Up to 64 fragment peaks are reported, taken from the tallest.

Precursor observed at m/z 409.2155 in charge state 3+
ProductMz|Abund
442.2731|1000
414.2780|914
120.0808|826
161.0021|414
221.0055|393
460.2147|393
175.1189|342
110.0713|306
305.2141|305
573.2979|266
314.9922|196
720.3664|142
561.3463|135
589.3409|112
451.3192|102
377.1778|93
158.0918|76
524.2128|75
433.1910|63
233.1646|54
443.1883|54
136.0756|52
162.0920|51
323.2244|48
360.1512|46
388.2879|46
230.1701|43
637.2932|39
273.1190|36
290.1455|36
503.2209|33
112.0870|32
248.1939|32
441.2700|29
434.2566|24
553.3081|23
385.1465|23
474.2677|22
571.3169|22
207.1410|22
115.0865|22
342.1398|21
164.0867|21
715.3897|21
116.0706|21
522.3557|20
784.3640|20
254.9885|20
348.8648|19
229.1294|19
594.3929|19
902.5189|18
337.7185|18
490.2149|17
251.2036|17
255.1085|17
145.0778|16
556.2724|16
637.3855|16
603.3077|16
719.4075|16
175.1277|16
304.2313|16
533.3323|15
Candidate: (+304.21)-HFLM(+15.99)SDR
P(correct): 0.99
Other contenders: none found
Mods: a TMTpro tag on the N-terminus and oxidation on M4; Chemical formula: C47[13C]7H85N13[15N]2O15S; Calculated mass: 1224.6246 Da; Precursor mass error: +0.1 ppm; Neutral mass: 1224.625 Da; Order taken from the database: none
Identified fragments: [(110.0713, "imm(H)"), (112.0870, "imm(R-NH3)"), (120.0808, "imm(F)"), (158.0918, "y1-NH3"), (175.1189, "y1"), (273.1190, "y2-NH3"), (290.1455, "y2"), (305.2141, "intact tag"), (360.1512, "y3-NH3"), (377.1778, "y3"), (414.2780, "a1"), (442.2731, "b1"), (460.2147, "y4-CH4SO"), (524.2128, "y4"), (561.3463, "a2"), (573.2979, "y5-CH4SO"), (589.3409, "b2"), (637.2932, "y5"), (720.3664, "y6-CH4SO"), (784.3640, "y6")]

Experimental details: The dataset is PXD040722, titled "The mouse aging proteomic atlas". The analysed material came from Mus musculus. The protease used was trypsin. Run on Orbitrap Fusion Lumos.